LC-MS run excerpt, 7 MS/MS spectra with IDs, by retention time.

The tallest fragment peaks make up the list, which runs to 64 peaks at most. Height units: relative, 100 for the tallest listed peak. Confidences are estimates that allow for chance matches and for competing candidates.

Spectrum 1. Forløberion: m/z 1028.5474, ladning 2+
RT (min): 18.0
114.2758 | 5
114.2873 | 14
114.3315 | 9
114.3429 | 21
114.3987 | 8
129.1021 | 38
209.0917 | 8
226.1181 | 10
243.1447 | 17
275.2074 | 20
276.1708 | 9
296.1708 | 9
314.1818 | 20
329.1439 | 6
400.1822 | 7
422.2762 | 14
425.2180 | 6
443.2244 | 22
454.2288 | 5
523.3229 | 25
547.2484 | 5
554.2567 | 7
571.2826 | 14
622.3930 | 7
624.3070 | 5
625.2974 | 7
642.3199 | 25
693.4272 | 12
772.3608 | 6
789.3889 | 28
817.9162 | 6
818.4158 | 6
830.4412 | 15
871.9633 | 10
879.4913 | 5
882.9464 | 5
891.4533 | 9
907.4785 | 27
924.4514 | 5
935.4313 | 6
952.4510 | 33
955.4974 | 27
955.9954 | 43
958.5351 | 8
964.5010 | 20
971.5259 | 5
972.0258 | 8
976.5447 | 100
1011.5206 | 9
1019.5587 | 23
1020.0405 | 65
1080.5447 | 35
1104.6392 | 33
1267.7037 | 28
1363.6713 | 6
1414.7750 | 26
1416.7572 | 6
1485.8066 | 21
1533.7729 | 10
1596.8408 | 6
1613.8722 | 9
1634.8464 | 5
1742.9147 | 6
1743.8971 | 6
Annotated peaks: {"275.2074": "y2", "422.2762": "y3", "523.3229": "y4", "622.3930": "y5", "693.4272": "y6", "879.4913": "y8", "976.5447": "y9", "1104.6392": "y10", "1267.7037": "y11", "1414.7750": "y12", "1485.8066": "y13", "1613.8722": "y14", "1742.9147": "y15", "871.9633": "y15(2+)", "907.4785": "y16(2+)", "971.5259": "y17(2+)", "243.1447": "b2", "314.1818": "b3", "443.2244": "b4", "571.2826": "b5", "642.3199": "b6", "789.3889": "b7", "952.4510": "b8", "1080.5447": "b9", "1363.6713": "b12", "1533.7729": "b14", "817.9162": "b15(2+)", "891.4533": "b16(2+)", "955.4974": "b17(2+)", "129.1021": "y1-18", "958.5351": "y9-18", "1596.8408": "y14-17", "226.1181": "b2-17", "296.1708": "b3-18", "425.2180": "b4-18", "554.2567": "b5-17", "624.3070": "b6-18", "625.2974": "b6-17", "772.3608": "b7-17", "935.4313": "b8-17", "924.4514": "a8", "1020.0405": "parent-17(2+)", "276.1708": "FK internal", "329.1439": "AEQ internal", "400.1822": "AEQA internal", "454.2288": "PGEAV internal", "818.4158": "b15(2+) isotope", "955.9954": "b17(2+) isotope", "972.0258": "y17(2+) isotope"}
Matches:
1. NKAEQAFYKPGEAVTFKK (99%)
Mods: none | Molecular formula: C95H146N24O27 | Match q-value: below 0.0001 | Neutral mass: 2055.080 Da

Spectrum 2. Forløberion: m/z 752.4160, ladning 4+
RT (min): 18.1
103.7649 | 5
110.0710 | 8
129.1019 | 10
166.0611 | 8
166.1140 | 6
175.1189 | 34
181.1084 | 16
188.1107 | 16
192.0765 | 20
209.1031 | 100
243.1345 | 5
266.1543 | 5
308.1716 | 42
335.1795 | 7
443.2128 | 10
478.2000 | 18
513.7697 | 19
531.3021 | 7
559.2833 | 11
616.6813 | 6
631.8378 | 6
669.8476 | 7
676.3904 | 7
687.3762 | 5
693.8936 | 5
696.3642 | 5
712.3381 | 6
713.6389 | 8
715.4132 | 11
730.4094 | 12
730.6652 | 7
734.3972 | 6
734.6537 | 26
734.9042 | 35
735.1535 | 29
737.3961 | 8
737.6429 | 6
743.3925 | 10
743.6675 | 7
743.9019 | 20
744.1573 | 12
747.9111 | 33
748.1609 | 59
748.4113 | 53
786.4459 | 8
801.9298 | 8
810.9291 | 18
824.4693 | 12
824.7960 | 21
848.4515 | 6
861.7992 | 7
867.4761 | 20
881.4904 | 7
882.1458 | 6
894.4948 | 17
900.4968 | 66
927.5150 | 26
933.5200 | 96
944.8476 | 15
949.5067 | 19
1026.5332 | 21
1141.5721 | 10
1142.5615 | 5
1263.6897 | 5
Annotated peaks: {"175.1189": "y1", "166.1140": "y2(2+)", "531.3021": "y4", "266.1543": "y4(2+)", "676.3904": "y11(2+)", "810.9291": "y14(2+)", "616.6813": "y16(3+)", "824.4693": "y22(3+)", "867.4761": "y23(3+)", "900.4968": "y24(3+)", "933.5200": "y25(3+)", "734.6537": "y26(4+)", "209.1031": "b2", "308.1716": "b3", "693.8936": "b13(2+)", "944.8476": "b26(3+)", "801.9298": "y14-18(2+)", "181.1084": "a2", "747.9111": "parent-18(4+)", "748.1609": "parent-17(4+)", "243.1345": "LE internal", "110.0710": "imm. H", "734.9042": "y26(4+) isotope", "735.1535": "y26(4+) 2nd isotope", "748.4113": "parent-17(4+) isotope"}
Matches:
1. AHVVEARPGLEVKPGDRVHLSIDAERR (90%)
Mods: none | Molecular formula: C129H216N44O39 | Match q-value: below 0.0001 | Neutral mass: 3005.635 Da

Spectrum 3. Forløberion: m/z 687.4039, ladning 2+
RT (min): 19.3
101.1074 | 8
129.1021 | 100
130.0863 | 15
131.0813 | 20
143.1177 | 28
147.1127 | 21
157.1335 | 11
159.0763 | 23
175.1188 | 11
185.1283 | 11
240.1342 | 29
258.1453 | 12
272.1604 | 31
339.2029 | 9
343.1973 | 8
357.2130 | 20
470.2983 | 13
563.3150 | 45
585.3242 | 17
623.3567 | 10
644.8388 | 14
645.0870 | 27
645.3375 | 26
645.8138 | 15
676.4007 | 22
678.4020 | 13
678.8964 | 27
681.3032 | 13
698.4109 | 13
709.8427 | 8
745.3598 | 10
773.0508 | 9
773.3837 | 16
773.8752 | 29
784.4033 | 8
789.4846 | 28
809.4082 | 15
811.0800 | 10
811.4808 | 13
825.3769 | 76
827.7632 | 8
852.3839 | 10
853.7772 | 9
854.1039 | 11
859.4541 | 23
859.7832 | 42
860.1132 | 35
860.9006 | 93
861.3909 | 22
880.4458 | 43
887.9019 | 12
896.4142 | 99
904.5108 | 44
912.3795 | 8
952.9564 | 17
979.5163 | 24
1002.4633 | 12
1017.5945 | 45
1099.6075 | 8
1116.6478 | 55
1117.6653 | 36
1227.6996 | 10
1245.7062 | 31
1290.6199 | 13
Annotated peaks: {"147.1127": "y1", "563.3150": "y6", "676.4007": "y7", "789.4846": "y8", "904.5108": "y9", "1017.5945": "y10", "1245.7062": "y12", "623.3567": "y12(2+)", "258.1453": "b2", "357.2130": "b3", "470.2983": "b4", "585.3242": "b5", "698.4109": "b6", "1099.6075": "b11", "1227.6996": "b12", "129.1021": "y1-18", "130.0863": "y1-17", "240.1342": "b2-18", "339.2029": "b3-18", "101.1074": "a1", "678.4020": "parent-18(2+)", "678.8964": "parent-17(2+)"}
Matches:
1. KEVLDLIGGSSKK (99%)
Mods: none | Molecular formula: C60H108N16O20 | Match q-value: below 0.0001 | Neutral mass: 1372.793 Da

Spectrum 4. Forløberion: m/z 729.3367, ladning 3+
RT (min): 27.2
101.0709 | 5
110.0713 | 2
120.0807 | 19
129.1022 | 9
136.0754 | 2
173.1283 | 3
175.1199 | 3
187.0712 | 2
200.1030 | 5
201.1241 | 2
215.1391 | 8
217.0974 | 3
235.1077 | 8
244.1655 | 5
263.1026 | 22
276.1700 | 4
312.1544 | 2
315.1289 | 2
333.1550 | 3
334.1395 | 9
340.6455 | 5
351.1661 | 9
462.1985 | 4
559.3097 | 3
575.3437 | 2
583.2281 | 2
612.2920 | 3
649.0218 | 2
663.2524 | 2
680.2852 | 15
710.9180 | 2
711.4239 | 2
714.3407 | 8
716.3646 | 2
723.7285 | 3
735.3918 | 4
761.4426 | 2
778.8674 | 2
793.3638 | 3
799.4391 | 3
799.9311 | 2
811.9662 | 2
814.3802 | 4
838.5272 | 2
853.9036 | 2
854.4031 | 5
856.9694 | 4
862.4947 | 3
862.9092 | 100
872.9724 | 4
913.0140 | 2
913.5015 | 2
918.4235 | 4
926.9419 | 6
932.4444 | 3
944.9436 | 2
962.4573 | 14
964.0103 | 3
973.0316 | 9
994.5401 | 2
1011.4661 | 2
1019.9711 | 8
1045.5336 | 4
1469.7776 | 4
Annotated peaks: {"175.1199": "y1", "583.2281": "y5", "680.2852": "y6", "340.6455": "y6(2+)", "793.3638": "y7", "714.3407": "y12(2+)", "778.8674": "y13(2+)", "814.3802": "y14(2+)", "862.9092": "y15(2+)", "926.9419": "y16(2+)", "962.4573": "y17(2+)", "1019.9711": "y18(2+)", "263.1026": "b2", "334.1395": "b3", "462.1985": "b4", "663.2524": "y6-17", "853.9036": "y15-18(2+)", "854.4031": "y15-17(2+)", "918.4235": "y16-17(2+)", "1011.4661": "y18-17(2+)", "235.1077": "a2", "187.0712": "DA internal", "200.1030": "AQ internal", "315.1289": "DAQ internal", "101.0709": "imm. Q", "120.0807": "imm. F", "136.0754": "imm. Y"}
Matches:
1. FDAQPAEYRESVLPSSCMR (99%)
Mods: none | Molecular formula: C93H144N26O31S2 | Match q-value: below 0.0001 | Neutral mass: 2184.988 Da

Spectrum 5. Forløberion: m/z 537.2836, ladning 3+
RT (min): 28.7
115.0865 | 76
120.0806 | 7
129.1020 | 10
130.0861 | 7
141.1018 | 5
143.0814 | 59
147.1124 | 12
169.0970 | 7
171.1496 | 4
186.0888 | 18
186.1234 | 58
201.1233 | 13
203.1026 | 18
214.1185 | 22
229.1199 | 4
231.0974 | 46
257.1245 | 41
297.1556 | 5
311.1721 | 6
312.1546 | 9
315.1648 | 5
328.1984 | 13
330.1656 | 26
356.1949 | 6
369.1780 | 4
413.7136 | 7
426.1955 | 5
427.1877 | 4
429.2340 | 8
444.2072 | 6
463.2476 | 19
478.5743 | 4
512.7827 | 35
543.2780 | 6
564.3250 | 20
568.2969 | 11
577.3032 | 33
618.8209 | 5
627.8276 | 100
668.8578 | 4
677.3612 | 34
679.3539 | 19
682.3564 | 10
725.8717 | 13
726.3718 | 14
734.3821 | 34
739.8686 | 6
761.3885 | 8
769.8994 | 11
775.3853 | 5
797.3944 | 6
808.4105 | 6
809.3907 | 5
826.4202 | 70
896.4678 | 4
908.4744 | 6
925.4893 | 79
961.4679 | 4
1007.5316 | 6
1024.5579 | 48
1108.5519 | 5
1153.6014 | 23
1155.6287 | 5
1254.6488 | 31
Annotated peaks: {"147.1124": "y1", "564.3250": "y5", "679.3539": "y6", "826.4202": "y7", "413.7136": "y7(2+)", "925.4893": "y8", "463.2476": "y8(2+)", "1024.5579": "y9", "512.7827": "y9(2+)", "1153.6014": "y10", "577.3032": "y10(2+)", "1254.6488": "y11", "627.8276": "y11(2+)", "677.3612": "y12(2+)", "734.3821": "y13(2+)", "769.8994": "y14(2+)", "143.0814": "b2", "257.1245": "b3", "356.1949": "b4", "129.1020": "y1-18", "130.0861": "y1-17", "808.4105": "y7-18", "809.3907": "y7-17", "1007.5316": "y9-17", "568.2969": "y10-18(2+)", "618.8209": "y11-18(2+)", "725.8717": "y13-17(2+)", "761.3885": "y14-17(2+)", "115.0865": "a2", "328.1984": "a4", "186.0888": "AN internal", "186.1234": "NV-28 internal", "201.1233": "VT internal", "203.1026": "TE-28 internal", "214.1185": "NV internal", "229.1199": "EV internal", "231.0974": "TE internal", "297.1556": "NVT-18 internal", "312.1546": "VTE-18 internal", "315.1648": "NVT internal", "330.1656": "VTE internal", "429.2340": "VTEV internal", "444.2072": "NVTE internal", "120.0806": "imm. F", "726.3718": "y13-17(2+) isotope"}
Matches:
1. AANVTEVVFDRGGFK (99%)
Mods: none | Molecular formula: C72H112N20O22 | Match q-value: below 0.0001 | Neutral mass: 1608.829 Da

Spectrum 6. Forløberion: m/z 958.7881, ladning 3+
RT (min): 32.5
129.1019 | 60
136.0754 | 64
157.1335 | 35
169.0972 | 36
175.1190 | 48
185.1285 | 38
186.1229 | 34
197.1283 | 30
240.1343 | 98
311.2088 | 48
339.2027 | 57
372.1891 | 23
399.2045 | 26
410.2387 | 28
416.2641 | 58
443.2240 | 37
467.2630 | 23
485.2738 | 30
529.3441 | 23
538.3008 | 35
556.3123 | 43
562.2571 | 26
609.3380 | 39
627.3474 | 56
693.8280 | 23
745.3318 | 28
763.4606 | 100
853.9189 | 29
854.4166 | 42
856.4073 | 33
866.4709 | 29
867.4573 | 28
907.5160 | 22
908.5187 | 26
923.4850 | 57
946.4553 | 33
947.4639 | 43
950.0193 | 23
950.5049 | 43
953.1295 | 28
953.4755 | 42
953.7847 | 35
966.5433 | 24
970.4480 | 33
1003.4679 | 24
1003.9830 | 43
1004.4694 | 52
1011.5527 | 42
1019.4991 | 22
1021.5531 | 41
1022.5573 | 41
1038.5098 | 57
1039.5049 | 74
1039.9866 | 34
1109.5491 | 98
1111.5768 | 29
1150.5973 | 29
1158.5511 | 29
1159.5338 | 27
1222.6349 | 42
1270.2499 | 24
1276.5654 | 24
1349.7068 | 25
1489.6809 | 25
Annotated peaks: {"866.4709": "y7", "923.4850": "y8", "1038.5098": "y9", "1109.5491": "y10", "1222.6349": "y11", "856.4073": "b7", "970.4480": "b8", "1158.5511": "b10", "693.8280": "b12(2+)", "745.3318": "b13(2+)", "129.1019": "y1-18", "186.1229": "a2", "136.0754": "imm. Y", "1039.5049": "y9 isotope"}
Matches:
1. NVNREGWNTSIDCYLADGGYEELKK (90%)
Mods: none | Molecular formula: C124H188N34O43S | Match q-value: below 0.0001 | Neutral mass: 2873.342 Da

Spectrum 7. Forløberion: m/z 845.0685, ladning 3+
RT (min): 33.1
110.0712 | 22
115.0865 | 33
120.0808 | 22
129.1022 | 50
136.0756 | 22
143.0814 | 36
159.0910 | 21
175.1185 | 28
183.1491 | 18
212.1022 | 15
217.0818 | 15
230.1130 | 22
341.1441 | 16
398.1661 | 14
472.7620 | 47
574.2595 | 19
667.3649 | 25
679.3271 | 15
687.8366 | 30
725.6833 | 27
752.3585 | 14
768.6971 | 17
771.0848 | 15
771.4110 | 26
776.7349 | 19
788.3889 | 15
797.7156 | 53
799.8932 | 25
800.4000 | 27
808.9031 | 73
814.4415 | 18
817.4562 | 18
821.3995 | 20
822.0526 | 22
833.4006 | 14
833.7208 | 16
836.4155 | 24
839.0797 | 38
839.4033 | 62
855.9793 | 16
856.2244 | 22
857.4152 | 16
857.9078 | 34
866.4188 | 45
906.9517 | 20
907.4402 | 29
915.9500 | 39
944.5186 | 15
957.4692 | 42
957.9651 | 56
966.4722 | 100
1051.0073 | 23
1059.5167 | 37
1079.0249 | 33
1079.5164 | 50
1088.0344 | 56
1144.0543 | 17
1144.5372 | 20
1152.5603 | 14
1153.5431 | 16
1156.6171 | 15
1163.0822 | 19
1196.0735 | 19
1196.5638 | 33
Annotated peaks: {"175.1185": "y1", "944.5186": "y7", "472.7620": "y7(2+)", "687.8366": "y11(2+)", "752.3585": "y12(2+)", "808.9031": "y13(2+)", "866.4188": "y14(2+)", "915.9500": "y15(2+)", "966.4722": "y16(2+)", "1059.5167": "y17(2+)", "1088.0344": "y18(2+)", "1152.5603": "y19(2+)", "768.6971": "y19(3+)", "1196.0735": "y20(2+)", "797.7156": "y20(3+)", "143.0814": "b2", "230.1130": "b3", "1144.5372": "b20(2+)", "679.3271": "y11-17(2+)", "799.8932": "y13-18(2+)", "800.4000": "y13-17(2+)", "857.4152": "y14-18(2+)", "857.9078": "y14-17(2+)", "906.9517": "y15-18(2+)", "907.4402": "y15-17(2+)", "957.4692": "y16-18(2+)", "957.9651": "y16-17(2+)", "1051.0073": "y17-17(2+)", "1079.0249": "y18-18(2+)", "1079.5164": "y18-17(2+)", "212.1022": "b3-18", "341.1441": "b4-18", "398.1661": "b5-18", "115.0865": "a2", "839.0797": "parent-18(3+)", "839.4033": "parent-17(3+)", "217.0818": "SE internal", "159.0910": "imm. W"}
Matches:
1. AASEGWTVDIESPMDRAERWAR (99%)
Mods: none | Molecular formula: C108H165N33O36S | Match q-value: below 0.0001 | Neutral mass: 2532.184 Da

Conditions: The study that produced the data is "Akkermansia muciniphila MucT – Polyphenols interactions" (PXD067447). The analysed material came from Akkermansia muciniphila ATCC BAA-835. The sample: strain: MucT (ATCC BAA-835); material: cells; medium: basal medium; treatment: vehicle control; time: 21 h. Digested with trypsin. Fragmentation: HCD; instrument: Orbitrap Exploris 480.